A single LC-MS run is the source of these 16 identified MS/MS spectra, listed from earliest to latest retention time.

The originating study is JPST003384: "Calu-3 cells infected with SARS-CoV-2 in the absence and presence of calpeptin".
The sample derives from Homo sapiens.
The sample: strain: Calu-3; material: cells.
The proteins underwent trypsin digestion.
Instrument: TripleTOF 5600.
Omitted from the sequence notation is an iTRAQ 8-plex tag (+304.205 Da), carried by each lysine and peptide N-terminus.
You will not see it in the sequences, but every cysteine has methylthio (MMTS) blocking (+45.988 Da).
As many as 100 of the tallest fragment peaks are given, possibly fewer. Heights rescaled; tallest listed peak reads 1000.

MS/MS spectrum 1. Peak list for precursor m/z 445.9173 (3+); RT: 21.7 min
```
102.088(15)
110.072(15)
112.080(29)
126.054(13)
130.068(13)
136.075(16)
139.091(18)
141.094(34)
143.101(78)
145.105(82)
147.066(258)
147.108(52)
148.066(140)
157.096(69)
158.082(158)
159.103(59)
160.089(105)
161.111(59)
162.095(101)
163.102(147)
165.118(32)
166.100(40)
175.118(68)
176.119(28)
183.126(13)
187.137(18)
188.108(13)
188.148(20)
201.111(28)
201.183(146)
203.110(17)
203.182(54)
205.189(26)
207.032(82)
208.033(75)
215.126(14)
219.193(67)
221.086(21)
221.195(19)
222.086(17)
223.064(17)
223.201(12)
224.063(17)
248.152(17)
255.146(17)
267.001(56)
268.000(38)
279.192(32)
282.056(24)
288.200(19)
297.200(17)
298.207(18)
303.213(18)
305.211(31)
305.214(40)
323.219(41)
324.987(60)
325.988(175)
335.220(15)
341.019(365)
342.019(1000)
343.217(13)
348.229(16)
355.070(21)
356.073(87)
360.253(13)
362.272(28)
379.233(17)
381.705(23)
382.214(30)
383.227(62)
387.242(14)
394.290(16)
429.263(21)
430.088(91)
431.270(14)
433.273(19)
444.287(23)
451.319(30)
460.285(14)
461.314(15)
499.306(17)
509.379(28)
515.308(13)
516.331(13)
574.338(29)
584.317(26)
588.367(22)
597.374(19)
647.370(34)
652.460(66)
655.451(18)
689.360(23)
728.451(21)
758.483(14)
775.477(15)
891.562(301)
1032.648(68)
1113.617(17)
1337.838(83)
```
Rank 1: RADDNATIR
How sure: good
Cleavages seen: 6 of 8 | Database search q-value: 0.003 | Protein: Eukaryotic translation initiation factor 3 subunit G (EIF3G, O75821) | Residues: 234-242 | Observed mass: 1334.730 Da
Labelled peaks: 175.118 y1 | 288.200 y2 | 305.211 intact tag | 381.705 b4++ | 460.285 y4 | 461.314 b1 | 574.338 y5 | 647.370 b3 | 689.360 y6

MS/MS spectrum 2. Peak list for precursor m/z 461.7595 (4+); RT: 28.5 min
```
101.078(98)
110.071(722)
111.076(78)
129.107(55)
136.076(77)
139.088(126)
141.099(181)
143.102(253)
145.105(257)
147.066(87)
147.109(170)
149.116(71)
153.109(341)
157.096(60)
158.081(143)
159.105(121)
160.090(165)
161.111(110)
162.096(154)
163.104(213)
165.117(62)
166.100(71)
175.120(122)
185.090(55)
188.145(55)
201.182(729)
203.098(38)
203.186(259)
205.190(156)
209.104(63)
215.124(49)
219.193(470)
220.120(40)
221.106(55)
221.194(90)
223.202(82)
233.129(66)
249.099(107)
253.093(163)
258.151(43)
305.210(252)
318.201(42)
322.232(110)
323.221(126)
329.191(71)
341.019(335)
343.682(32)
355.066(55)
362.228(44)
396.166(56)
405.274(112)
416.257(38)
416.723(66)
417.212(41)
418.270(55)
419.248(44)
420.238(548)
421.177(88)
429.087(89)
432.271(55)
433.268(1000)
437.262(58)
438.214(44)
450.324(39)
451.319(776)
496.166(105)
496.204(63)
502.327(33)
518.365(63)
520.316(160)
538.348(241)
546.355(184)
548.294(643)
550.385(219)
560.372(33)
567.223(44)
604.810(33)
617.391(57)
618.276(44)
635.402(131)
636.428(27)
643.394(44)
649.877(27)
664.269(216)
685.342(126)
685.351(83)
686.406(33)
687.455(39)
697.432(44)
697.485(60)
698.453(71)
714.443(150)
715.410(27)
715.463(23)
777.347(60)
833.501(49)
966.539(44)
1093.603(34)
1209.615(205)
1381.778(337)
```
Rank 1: QLPAHDQDPSK
How sure: firm
Cleavages seen: 7 of 10 | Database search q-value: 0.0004 | Protein: Testin (TES, Q9UGI8) | Residues: 153-163 | Observed mass: 1843.009 Da
Labelled peaks: 110.071 imm(H) | 111.076 imm(H) M+1 | 305.210 intact tag | 318.201 y3++ | 405.274 a1 | 433.268 b1 | 451.319 y1 | 518.365 a2 | 538.348 y2 | 546.355 b2 | 617.391 y3-H2O | 635.402 y3 | 664.269 PAHDQD internal | 714.443 b4 | 833.501 b5-H2O | 966.539 b6 | 1209.615 b8

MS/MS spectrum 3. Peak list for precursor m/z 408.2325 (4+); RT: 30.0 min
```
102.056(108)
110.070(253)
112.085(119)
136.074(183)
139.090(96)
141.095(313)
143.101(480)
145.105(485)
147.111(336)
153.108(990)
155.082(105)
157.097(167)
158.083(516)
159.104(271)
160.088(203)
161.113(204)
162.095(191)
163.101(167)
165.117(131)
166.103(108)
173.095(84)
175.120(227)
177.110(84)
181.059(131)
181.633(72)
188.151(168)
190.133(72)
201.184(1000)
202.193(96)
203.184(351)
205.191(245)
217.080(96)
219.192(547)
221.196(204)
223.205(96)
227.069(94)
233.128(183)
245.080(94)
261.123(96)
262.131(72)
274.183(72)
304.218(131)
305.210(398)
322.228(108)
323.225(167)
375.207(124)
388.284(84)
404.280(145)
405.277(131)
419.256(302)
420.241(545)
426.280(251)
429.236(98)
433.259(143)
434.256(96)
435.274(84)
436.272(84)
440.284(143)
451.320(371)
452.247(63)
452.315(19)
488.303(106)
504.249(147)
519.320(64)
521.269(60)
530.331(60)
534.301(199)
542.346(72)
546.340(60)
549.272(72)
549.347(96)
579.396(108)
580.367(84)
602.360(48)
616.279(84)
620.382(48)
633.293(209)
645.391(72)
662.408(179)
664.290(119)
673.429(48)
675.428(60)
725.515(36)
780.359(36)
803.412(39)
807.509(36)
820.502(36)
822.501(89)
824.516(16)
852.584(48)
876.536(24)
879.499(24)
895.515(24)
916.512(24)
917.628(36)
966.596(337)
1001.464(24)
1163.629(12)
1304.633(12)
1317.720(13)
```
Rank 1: DEDPYVRK
How sure: good
Cleavages seen: 6 of 7 | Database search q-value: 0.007 | Observed mass: 1628.901 Da
Labelled peaks: 102.056 imm(E) | 112.085 imm(R-NH3) | 136.074 imm(Y) | 304.218 y2++ | 305.210 intact tag | 420.241 b1 | 435.274 y4++ | 451.320 y1 | 549.272 b2 | 966.596 y5

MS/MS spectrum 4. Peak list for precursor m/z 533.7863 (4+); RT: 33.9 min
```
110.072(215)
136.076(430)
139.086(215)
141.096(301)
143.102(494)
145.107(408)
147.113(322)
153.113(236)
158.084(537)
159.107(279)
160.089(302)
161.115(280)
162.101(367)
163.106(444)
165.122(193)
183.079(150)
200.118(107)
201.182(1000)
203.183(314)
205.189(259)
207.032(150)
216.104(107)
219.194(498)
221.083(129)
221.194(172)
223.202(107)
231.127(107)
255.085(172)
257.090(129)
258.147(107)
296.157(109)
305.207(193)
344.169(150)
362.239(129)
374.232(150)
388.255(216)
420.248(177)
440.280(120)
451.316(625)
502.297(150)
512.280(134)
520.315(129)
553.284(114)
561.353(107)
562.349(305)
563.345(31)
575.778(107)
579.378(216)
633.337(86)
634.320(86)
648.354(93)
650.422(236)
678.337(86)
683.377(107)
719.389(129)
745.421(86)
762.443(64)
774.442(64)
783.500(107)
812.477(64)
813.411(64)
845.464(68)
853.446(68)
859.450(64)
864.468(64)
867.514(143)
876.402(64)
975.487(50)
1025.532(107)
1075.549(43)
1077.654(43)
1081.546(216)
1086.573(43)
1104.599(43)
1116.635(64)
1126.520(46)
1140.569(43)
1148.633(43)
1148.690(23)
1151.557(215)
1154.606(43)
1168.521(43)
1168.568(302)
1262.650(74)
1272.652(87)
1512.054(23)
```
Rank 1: M(ox)RPGVACSVSQAQK
How sure: good
Cleavages seen: 7 of 13 | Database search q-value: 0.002 | Protein: Large ribosomal subunit protein uL6 (RPL9, P32969) | Residues: 128-141 | Observed mass: 2131.116 Da
Labelled peaks: 451.316 y1 | 562.349 y2-NH3 | 575.778 b8-H2O++ | 579.378 y2 | 634.320 b9++ | 650.422 y3 | 762.443 b4 | 1081.546 b7 | 1140.569 a8 | 1151.557 b8-NH3 | 1168.568 b8

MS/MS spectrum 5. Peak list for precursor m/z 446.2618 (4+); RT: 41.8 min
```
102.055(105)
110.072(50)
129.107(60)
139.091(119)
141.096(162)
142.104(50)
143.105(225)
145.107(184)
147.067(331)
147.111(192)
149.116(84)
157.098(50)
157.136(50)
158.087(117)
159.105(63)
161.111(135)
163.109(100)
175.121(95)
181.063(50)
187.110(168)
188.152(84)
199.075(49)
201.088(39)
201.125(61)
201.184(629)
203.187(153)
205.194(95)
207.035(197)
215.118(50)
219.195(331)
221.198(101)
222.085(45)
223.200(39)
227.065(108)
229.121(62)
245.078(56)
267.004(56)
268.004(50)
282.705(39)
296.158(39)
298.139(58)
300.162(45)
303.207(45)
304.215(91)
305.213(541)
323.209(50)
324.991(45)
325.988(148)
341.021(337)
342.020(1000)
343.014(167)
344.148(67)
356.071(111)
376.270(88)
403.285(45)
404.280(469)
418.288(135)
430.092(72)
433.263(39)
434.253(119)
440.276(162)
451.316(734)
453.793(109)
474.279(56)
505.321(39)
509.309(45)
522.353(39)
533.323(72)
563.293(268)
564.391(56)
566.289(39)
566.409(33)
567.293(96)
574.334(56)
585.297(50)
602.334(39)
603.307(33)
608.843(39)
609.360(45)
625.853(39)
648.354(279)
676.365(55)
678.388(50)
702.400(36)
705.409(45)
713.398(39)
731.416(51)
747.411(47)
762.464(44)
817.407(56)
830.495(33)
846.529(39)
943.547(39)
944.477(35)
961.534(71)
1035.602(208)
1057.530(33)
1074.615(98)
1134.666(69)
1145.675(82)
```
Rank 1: VEDVEALDRK
How sure: firm
Cleavages seen: 7 of 9 | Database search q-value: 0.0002 | Protein: Glycogen phosphorylase, brain form (PYGB, P11216) | Residues: 716-725 | Observed mass: 1781.018 Da
Labelled peaks: 102.055 imm(E) | 304.215 y2++ | 305.213 intact tag | 404.280 b1 | 451.316 y1 | 453.793 y5++ | 505.321 a2 | 509.309 y6-H2O++ | 533.323 b2 | 648.354 b3 | 705.409 y3-NH3 | 747.411 b4 | 1035.602 y6 | 1134.666 y7

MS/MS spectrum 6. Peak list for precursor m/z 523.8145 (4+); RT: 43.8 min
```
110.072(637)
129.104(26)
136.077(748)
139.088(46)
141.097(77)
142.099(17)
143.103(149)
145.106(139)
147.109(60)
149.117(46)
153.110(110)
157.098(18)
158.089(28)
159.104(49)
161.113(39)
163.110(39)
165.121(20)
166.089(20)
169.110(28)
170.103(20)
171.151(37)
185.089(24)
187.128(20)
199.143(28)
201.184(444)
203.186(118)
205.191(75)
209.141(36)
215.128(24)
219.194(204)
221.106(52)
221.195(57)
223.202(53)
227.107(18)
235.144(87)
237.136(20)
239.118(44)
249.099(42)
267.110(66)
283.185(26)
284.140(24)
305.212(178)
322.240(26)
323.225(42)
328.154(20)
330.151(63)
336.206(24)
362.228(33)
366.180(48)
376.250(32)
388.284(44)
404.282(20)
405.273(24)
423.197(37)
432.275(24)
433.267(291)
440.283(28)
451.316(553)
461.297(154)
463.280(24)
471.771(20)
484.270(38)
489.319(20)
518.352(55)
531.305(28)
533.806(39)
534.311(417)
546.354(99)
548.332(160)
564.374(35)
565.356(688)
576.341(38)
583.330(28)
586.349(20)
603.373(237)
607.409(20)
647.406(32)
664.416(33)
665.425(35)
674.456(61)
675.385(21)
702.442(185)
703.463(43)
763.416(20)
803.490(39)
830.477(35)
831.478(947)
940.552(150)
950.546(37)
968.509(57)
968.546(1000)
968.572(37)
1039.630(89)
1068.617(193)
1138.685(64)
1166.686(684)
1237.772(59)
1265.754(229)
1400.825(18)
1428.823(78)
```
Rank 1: QIGVEHVVVYVNK
How sure: firm
Cleavages seen: 12 of 12 | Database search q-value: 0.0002 | Protein: Elongation factor Tu, mitochondrial (TUFM, P49411) | Residues: 173-185 | Observed mass: 2091.229 Da
Labelled peaks: 110.072 imm(H) | 136.077 imm(Y) | 157.098 GV internal | 199.143 VV internal | 249.099 EH-H2O internal | 267.110 EH internal | 283.185 y2++ | 305.212 intact tag | 405.273 a1 | 423.197 GVEH internal | 433.267 b1 | 451.316 y1 | 518.352 a2 | 534.311 b7++ | 546.354 b2 | 548.332 y2-NH3 | 565.356 y2 | 586.349 b3-NH3 | 603.373 b3 | 647.406 y3-NH3 | 664.416 y3 | 702.442 b4 | 803.490 a5 | 830.477 y12++ | 831.478 b5 | 940.552 a6 | 950.546 b6-H2O | 968.546 b6 | 1138.685 a8 | 1166.686 b8 | 1265.754 b9 | 1428.823 b10

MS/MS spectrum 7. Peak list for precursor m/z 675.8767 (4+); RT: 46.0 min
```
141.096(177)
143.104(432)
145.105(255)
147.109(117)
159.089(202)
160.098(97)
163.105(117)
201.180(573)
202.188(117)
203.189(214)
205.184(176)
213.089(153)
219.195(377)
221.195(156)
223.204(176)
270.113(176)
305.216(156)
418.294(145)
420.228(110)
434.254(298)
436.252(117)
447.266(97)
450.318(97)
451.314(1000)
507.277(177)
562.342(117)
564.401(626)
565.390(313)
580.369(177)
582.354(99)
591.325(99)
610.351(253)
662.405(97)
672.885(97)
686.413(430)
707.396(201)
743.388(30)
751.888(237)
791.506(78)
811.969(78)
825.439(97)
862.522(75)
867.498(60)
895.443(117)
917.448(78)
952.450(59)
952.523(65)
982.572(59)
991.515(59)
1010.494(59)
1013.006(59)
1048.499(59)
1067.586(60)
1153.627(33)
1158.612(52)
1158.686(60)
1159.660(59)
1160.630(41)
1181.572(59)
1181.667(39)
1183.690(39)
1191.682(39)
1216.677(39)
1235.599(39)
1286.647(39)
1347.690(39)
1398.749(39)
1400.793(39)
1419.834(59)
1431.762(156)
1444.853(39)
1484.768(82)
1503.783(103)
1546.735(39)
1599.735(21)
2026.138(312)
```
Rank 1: KEEADYSAFGTDTLIK
How sure: good
Cleavages seen: 6 of 15 | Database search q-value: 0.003 | Protein: Partitioning defective 6 homolog beta (PARD6B, Q9BYG5) | Residues: 96-111 | Observed mass: 2699.478 Da
Labelled peaks: 451.314 y1 | 564.401 y2 | 591.325 b5++ | 743.388 b8-NH3++ | 751.888 b8++ | 825.439 b9++ | 1181.667 b5 | 1431.762 b7 | 1484.768 b8-H2O

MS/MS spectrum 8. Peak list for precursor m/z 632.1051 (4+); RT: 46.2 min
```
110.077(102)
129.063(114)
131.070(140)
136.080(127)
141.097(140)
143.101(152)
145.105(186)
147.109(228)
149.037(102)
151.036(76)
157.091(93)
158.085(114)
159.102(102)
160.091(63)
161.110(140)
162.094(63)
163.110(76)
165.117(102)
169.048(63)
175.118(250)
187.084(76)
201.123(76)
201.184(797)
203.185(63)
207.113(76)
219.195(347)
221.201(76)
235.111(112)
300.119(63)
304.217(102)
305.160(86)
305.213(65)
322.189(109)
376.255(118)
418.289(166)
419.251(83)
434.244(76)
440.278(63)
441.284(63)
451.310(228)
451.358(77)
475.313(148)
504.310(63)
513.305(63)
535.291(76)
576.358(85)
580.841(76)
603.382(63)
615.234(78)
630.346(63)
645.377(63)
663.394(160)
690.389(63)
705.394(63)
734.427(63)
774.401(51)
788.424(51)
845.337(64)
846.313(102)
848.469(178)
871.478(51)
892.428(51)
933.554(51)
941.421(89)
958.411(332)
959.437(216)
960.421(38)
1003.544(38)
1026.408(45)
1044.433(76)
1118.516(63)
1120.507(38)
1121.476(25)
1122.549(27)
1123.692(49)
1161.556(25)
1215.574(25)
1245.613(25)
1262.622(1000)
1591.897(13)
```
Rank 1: AVTSANIQEFAGCKK
How sure: good
Cleavages seen: 8 of 14 | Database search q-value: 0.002 | Protein: Receptor tyrosine-protein kinase erbB-2 (ERBB2, P04626) | Residues: 355-369 | Observed mass: 2524.391 Da
Labelled peaks: 376.255 b1 | 451.310 y1 | 475.313 b2 | 576.358 b3 | 580.841 y5++ | 645.377 b4-H2O | 663.394 b4 | 734.427 b5 | 774.401 y8-NH3++ | 848.469 b6

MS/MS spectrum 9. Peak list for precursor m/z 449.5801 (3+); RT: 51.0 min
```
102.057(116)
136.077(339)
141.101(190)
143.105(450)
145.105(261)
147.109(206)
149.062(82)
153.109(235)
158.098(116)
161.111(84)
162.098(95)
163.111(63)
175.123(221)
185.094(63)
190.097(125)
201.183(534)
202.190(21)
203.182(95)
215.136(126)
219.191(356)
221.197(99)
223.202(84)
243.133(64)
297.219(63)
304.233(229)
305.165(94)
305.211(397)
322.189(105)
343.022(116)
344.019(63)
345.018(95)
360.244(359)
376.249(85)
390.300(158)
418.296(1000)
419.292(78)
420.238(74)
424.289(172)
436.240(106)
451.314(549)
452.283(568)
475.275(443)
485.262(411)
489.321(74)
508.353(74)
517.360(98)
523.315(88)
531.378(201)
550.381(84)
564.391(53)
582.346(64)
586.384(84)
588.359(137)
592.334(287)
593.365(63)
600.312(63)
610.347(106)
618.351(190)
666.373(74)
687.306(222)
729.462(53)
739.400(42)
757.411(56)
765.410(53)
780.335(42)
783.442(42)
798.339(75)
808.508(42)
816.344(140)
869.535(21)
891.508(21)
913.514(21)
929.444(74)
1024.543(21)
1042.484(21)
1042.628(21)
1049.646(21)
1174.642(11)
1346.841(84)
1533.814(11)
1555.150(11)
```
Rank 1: LLESDYFR
How sure: firm
Cleavages seen: 5 of 7 | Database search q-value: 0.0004 | Protein: ERO1-like protein alpha (ERO1A, Q96HE7) | Residues: 68-75 | Observed mass: 1345.718 Da
Labelled peaks: 136.077 imm(Y) | 243.133 y3++ | 305.165 y2-NH3 | 305.211 intact tag | 322.189 y2 | 390.300 a1 | 418.296 b1 | 531.378 b2 | 687.306 y5 | 798.339 y6-H2O | 816.344 y6 | 929.444 y7

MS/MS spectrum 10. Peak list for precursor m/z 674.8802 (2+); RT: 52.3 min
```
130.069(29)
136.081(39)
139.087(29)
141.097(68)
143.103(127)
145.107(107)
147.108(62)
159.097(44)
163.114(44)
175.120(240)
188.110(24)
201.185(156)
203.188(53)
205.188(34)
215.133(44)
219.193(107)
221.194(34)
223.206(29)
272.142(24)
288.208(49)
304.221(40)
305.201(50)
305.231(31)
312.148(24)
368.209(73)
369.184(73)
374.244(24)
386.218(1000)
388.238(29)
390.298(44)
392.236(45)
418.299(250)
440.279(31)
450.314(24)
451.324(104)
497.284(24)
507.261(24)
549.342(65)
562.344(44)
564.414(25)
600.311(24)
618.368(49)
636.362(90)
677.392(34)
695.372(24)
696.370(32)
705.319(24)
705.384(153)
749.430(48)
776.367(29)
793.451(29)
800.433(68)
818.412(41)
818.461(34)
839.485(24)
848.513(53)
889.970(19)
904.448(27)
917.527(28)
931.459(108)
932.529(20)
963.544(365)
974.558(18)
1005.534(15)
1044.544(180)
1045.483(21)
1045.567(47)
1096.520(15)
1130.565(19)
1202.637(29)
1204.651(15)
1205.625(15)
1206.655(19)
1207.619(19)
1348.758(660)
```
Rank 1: IMSIVDPNR
How sure: firm
Cleavages seen: 7 of 8 | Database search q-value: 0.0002 | Protein: Alpha-actinin-1 (ACTN1, P12814) | Residues: 795-803 | Observed mass: 1347.746 Da
Labelled peaks: 175.120 y1 | 369.184 y3-NH3 | 386.218 y3 | 390.298 a1 | 418.299 b1 | 549.342 b2 | 600.311 y5 | 618.368 b3-H2O | 636.362 b3 | 695.372 y6-H2O | 696.370 y6-NH3 | 800.433 y7 | 848.513 b5 | 931.459 y8 | 963.544 b6 | 1348.758 precursor

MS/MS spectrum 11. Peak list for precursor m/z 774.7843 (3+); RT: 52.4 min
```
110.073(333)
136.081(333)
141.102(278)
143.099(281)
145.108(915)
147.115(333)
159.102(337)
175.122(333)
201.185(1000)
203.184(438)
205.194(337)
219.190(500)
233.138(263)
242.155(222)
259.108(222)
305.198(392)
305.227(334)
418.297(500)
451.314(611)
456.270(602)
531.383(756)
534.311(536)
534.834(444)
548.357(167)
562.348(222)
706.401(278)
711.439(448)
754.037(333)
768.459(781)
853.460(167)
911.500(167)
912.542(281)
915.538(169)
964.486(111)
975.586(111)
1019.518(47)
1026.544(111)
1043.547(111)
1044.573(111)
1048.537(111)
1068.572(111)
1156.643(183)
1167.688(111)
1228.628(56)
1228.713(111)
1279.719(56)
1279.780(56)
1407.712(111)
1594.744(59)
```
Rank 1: LLHDQVGVIQFGPYK
How sure: firm
Cleavages seen: 9 of 14 | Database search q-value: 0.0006 | Protein: Coatomer subunit alpha (COPA, P53621) | Residues: 942-956 | Observed mass: 2321.331 Da
Labelled peaks: 110.073 imm(H) | 418.297 b1 | 451.314 y1 | 456.270 b5++ | 531.383 b2 | 534.311 b7++ | 711.439 y3 | 768.459 y4 | 915.538 y5 | 1026.544 y6-NH3 | 1279.780 b9

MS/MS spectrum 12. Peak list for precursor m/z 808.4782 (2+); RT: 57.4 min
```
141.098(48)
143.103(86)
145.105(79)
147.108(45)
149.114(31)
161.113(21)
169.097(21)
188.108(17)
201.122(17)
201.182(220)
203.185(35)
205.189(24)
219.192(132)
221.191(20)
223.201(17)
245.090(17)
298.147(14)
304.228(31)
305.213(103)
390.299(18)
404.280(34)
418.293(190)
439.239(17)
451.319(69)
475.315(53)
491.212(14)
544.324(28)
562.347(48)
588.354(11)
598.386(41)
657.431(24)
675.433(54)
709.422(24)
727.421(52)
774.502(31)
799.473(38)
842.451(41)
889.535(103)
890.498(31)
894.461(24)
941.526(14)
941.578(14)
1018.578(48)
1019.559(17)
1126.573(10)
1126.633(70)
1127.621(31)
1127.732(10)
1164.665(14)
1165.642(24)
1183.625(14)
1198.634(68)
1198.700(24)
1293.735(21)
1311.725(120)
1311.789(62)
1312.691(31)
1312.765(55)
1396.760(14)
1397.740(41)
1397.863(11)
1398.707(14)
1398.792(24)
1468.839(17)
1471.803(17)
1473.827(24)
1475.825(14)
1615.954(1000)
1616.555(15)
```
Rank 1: LGSLVDEFK
How sure: firm
Cleavages seen: 8 of 8 | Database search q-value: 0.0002 | Protein: X-ray repair cross-complementing protein 6 (XRCC6, P12956) | Residues: 518-526 | Observed mass: 1614.942 Da
Labelled peaks: 305.213 intact tag | 390.299 a1 | 418.293 b1 | 451.319 y1 | 475.315 b2 | 491.212 VDEF internal | 562.347 b3 | 598.386 y2 | 657.431 b4-H2O | 675.433 b4 | 709.422 y3-H2O | 727.421 y3 | 774.502 b5 | 799.473 precursor-H2O++ | 842.451 y4 | 889.535 b6 | 941.526 y5 | 1018.578 b7 | 1165.642 b8 | 1615.954 precursor

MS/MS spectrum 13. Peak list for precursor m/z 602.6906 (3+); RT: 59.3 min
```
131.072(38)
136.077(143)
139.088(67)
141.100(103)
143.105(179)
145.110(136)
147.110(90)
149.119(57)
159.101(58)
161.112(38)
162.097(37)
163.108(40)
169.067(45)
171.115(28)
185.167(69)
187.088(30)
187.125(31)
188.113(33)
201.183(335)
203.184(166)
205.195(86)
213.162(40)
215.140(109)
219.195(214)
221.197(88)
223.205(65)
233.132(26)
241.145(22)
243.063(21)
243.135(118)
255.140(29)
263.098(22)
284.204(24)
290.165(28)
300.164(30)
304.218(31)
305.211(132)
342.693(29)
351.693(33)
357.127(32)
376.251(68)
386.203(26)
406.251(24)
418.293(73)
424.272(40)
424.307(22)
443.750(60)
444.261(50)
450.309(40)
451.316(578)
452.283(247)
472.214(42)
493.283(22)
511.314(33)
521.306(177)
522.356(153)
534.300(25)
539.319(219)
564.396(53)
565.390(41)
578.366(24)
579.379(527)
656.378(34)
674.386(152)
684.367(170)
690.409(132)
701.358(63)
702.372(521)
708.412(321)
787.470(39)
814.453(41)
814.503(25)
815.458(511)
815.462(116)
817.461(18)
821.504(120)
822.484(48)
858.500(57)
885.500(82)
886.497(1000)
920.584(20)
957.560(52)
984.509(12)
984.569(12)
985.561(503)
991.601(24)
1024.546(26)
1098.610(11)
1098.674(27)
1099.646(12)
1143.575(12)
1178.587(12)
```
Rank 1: FSYLAVIEGAK
How sure: firm
Cleavages seen: 10 of 10 | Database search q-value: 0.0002 | Protein: Tyrosine-protein phosphatase non-receptor type 1 (PTPN1, P18031) | Residues: 269-279 | Observed mass: 1805.050 Da
Labelled peaks: 136.077 imm(Y) | 185.167 VI-CO internal | 213.162 VI internal | 215.140 IE-CO internal | 243.135 IE internal | 305.211 intact tag | 451.316 y1 | 452.283 b1 | 511.314 a2 | 521.306 b2-H2O | 522.356 y2 | 539.319 b2 | 579.379 y3 | 674.386 a3 | 684.367 b3-H2O | 690.409 y4-H2O | 702.372 b3 | 708.412 y4 | 787.470 a4 | 815.462 b4 | 821.504 y5 | 858.500 a5 | 886.497 b5 | 920.584 y6 | 985.561 b6 | 991.601 y7

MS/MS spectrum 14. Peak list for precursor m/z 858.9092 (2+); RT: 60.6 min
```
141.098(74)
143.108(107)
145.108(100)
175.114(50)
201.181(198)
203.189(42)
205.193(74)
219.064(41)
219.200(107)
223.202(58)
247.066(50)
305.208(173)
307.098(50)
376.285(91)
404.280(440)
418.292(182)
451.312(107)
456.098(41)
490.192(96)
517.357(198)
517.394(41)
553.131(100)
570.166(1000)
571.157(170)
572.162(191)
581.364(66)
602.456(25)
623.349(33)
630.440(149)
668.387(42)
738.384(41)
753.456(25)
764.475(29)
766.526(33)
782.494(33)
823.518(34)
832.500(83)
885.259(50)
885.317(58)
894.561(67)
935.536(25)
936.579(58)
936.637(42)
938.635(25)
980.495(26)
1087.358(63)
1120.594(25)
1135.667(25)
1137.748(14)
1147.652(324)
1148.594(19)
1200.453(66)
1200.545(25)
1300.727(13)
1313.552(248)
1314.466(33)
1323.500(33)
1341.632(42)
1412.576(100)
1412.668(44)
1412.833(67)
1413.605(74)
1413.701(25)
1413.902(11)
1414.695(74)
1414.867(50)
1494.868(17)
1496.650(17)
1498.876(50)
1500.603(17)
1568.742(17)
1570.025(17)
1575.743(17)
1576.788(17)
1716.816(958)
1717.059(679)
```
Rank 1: VLISDSLDPCCR
How sure: good
Cleavages seen: 5 of 11 | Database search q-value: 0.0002 | Protein: D-3-phosphoglycerate dehydrogenase (PHGDH, O43175) | Residues: 9-20 | Observed mass: 1715.804 Da
Labelled peaks: 376.285 a1 | 404.280 b1 | 517.357 b2 | 553.131 y4-NH3 | 570.166 y4 | 602.456 a3 | 630.440 b3 | 832.500 b5 | 885.317 y7 | 1087.358 y9 | 1147.652 b8 | 1200.453 y10 | 1313.552 y11 | 1716.816 precursor

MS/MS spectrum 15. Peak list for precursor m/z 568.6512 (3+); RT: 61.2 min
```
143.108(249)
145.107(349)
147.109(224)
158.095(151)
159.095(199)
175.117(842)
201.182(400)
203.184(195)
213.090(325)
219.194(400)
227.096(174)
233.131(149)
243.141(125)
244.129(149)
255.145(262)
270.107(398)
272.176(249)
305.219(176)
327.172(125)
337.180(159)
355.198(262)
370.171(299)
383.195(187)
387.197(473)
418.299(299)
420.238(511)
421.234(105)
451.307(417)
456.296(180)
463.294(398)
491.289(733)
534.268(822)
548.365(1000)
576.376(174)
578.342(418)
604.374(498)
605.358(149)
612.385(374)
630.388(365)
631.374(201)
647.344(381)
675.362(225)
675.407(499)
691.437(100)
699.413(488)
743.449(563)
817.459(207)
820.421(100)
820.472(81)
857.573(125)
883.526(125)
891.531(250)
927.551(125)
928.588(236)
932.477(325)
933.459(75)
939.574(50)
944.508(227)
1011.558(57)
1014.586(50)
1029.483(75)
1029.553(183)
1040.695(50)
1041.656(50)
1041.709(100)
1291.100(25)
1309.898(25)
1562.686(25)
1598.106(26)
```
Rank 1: WLAPDGLIFPDR
How sure: firm
Cleavages seen: 10 of 11 | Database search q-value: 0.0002 | Protein: Protein arginine N-methyltransferase 1 (PRMT1, Q99873) | Residues: 184-195 | Observed mass: 1702.932 Da
Labelled peaks: 158.095 y1-NH3 | 175.117 y1 | 270.107 PDG internal | 370.171 y3-NH3 | 387.197 y3 | 463.294 a1 | 491.289 b1 | 534.268 y4 | 576.376 a2 | 604.374 b2 | 647.344 y5 | 675.407 b3 | 817.459 y7 | 932.477 y8 | 944.508 b6 | 1029.553 y9

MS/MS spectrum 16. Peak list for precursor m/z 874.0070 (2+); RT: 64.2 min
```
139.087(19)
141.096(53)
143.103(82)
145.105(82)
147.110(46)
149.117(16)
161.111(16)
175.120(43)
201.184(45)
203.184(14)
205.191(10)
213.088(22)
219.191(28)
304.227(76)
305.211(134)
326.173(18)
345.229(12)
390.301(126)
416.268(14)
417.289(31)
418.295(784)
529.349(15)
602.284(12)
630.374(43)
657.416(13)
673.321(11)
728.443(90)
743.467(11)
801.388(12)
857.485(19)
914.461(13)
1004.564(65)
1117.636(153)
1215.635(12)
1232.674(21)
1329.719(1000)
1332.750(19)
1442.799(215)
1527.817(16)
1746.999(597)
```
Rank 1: LPDIFEAQIAGLR
How sure: firm
Cleavages seen: 11 of 12 | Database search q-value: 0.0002 | Protein: Keratin, type II cytoskeletal 7 (KRT7, P08729) | Residues: 137-149 | Observed mass: 1745.999 Da
Labelled peaks: 175.120 y1 | 213.088 PD internal | 326.173 PDI internal | 345.229 y3 | 390.301 a1 | 416.268 y4 | 418.295 b1 | 529.349 y5 | 602.284 PDIFE internal | 630.374 b3 | 657.416 y6 | 673.321 PDIFEA internal | 728.443 y7 | 743.467 b4 | 857.485 y8 | 1004.564 y9 | 1117.636 y10 | 1215.635 y11-NH3 | 1232.674 y11 | 1329.719 y12 | 1442.799 b11-NH3